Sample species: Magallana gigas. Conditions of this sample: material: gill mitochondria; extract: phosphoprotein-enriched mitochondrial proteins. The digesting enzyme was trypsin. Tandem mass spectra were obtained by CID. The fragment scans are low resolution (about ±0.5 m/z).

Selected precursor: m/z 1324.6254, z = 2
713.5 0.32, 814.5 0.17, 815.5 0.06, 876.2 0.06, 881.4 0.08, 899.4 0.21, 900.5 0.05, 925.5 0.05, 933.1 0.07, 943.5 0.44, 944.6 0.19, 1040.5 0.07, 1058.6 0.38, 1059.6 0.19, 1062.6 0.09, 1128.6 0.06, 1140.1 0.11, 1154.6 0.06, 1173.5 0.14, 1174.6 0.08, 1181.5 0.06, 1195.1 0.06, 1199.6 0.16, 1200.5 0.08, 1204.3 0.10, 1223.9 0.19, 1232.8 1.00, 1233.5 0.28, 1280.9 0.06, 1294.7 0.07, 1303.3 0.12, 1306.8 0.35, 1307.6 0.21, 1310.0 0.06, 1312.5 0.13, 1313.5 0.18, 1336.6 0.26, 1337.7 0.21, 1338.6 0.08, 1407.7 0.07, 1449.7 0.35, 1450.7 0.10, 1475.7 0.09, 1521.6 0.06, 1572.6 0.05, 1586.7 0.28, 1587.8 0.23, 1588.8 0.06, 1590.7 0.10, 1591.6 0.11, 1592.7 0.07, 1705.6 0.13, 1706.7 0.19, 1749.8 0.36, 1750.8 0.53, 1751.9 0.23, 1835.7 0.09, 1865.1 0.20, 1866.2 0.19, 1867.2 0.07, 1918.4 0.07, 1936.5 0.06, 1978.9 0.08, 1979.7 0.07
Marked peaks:
713.5  y_6
814.5  y_7
943.5  y_8
1058.6  y_9
1173.5  y_10
1336.6  y_11
1449.7  y_12
1586.7  y_13
1749.8  y_14
933.1  y_15++
1204.3  y_20++
1232.8  y_21++
899.4  b_9
1062.6  b_10
1199.6  b_11
1312.5  b_12
1475.7  b_13
1590.7  b_14
1705.6  b_15
925.5  y_8-H2O
1040.5  y_9-H2O
1195.1  y_20-H2O++
881.4  b_9-H2O
1181.5  b_11-H2O
1294.7  b_12-H2O
1572.6  b_14-H2O
815.5  y_7 M+1
900.5  b_9 M+1
944.6  y_8 M+1
1059.6  y_9 M+1
1174.6  y_10 M+1
1200.5  b_11 M+1
1337.7  y_11 M+1
1450.7  y_12 M+1
1587.8  y_13 M+1
1591.6  b_14 M+1
Best candidate: SPGETQALDYHLYDDETPLSQLR, 0.99
Modifications: none; Elemental formula: C115H174N30O42; Bond coverage: 12 of 22; Observed mass: 2647.236 Da; Order not shown by the fragments: S1-P2, E4-L8, P18-R23